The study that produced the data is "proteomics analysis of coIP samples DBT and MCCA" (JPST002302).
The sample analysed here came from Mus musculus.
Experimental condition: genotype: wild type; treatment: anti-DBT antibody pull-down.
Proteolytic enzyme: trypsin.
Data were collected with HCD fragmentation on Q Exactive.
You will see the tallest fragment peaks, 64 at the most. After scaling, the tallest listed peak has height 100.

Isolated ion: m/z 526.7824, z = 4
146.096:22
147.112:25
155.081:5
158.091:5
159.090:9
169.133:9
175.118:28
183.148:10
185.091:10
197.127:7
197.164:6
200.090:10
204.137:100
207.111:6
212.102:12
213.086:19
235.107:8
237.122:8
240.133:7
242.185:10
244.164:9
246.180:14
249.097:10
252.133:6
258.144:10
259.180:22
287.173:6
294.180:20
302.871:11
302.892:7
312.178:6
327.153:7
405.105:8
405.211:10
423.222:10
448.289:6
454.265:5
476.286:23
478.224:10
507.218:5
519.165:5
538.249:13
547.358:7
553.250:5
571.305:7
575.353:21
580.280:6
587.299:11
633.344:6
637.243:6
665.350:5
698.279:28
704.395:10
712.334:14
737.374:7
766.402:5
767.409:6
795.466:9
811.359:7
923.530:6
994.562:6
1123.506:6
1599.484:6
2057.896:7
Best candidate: KIYAVEASTM[Oxidation]AQHAEVLVK (prob. 0.99)
Intensity explained: 21% | Bonds covered: 10 of 18 | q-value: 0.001 | Protein: Histone-arginine methyltransferase CARM1 (Carm1, Q9WVG6) | Organism: Mus musculus | Precursor neutral mass: 2103.100 Da | Order not shown by the fragments: K1-I2, Y3-A4, A7-T9, H13-L17
Ion assignments: y1 147.112, b4 476.286, b5 575.353, y2 246.180, b6 704.395, b2 242.185, b8-17^2+ 423.222, y7 795.466, y10^2+ 571.305, a5 547.358, y9 994.562, a4 448.289, y8 923.530